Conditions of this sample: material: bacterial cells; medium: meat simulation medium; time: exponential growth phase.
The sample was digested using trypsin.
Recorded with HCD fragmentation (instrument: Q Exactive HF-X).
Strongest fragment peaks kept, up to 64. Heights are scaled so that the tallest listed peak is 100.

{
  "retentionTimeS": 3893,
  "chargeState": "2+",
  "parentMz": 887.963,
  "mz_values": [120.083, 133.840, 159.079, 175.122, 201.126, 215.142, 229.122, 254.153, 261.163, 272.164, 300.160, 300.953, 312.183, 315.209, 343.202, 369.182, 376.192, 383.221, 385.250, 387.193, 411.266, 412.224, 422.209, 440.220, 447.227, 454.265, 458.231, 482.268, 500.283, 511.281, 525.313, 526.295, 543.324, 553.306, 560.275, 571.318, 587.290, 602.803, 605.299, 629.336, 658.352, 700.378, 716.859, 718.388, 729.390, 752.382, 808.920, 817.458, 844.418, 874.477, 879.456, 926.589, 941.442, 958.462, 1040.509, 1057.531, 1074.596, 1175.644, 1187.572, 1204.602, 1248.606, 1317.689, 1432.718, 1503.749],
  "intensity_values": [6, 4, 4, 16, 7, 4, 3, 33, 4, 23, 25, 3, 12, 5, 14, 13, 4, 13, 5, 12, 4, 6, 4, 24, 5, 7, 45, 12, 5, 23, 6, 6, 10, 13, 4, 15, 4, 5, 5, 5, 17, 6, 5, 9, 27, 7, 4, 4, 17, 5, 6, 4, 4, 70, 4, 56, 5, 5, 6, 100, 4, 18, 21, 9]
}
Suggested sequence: ASLADIFVNDAFGAAHR [secure]
Mods: none
Monoisotopic mass: 1773.8798 Da
Bond coverage: 14 of 16
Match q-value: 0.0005
Peak assignments: 120.083 is immonium F; 159.079 is b2; 175.122 is y1; 201.126 is internal SL; 229.122 is internal DI; 254.153 is b3-H2O; 261.163 is internal IF; 272.164 is b3; 300.160 is internal LAD; 312.183 is y2; 315.209 is a4; 343.202 is b4; 376.192 is internal DIF; 383.221 is y3; 387.193 is internal SLAD; 440.220 is b5-H2O; 447.227 is internal ADIF; 458.231 is b5; 511.281 is y5; 543.324 is a6; 553.306 is b6-H2O; 571.318 is b6; 602.803 is y11²⁺; 658.352 is y6; 700.378 is b7-H2O; 716.859 is y13²⁺; 718.388 is b7; 729.390 is y7; 752.382 is y14²⁺; 808.920 is y15²⁺; 817.458 is b8; 844.418 is y8; 941.442 is y9-NH3; 958.462 is y9; 1040.509 is y10-NH3; 1057.531 is y10; 1187.572 is y11-NH3; 1204.602 is y11; 1317.689 is y12; 1432.718 is y13; 1503.749 is y14